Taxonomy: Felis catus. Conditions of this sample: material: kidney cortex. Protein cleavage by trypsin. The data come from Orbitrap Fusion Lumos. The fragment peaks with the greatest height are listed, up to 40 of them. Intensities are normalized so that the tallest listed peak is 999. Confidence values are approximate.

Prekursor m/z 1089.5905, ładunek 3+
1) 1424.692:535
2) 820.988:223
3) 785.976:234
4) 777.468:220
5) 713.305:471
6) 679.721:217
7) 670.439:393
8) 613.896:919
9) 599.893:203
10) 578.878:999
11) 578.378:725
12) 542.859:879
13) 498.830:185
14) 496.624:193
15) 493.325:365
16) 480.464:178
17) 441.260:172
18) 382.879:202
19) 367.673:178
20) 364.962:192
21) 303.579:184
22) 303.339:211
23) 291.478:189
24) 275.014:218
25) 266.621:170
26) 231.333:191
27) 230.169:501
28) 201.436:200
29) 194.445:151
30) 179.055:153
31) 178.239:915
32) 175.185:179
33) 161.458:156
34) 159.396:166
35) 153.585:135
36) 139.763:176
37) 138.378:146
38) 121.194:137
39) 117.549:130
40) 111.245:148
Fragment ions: 713.305 [y5]; 493.325 [b5^2+]; 542.859 [b6^2+ +V]; 578.378 [b7^2+ +A]; 613.896 [b8^2+ +A]; 670.439 [b9^2+ +I]; 785.976 [b12^2+ +SGS]; 777.468 [b12-17^2+]; 230.169 [tag ion]; 578.878 [b7^2+ M+1]
Best candidate: [TMT6plex]-STK[TMT6plex]PIVAAISGSC[Carbamidomethyl]LGGGLELAISC[Carbamidomethyl]QYR
Estimated probability: 0.90
Other candidates: n/a
PTMs: a TMT 6/10/11-plex tag on the N-terminus, a TMT 6/10/11-plex tag on K3, carbamidomethylation on C13 and carbamidomethylation on C24
Formula: C136[13C]8H242N36[15N]2O43S2
Monoisotopic mass: 3265.7568 Da
Intensity explained: 47%
Cleavages seen: 7 of 26
Species: Felis catus
Precursor neutral mass: 3265.750 Da
Order not shown by the fragments: S1-I5, S10-S12, C13-I22, S23-R27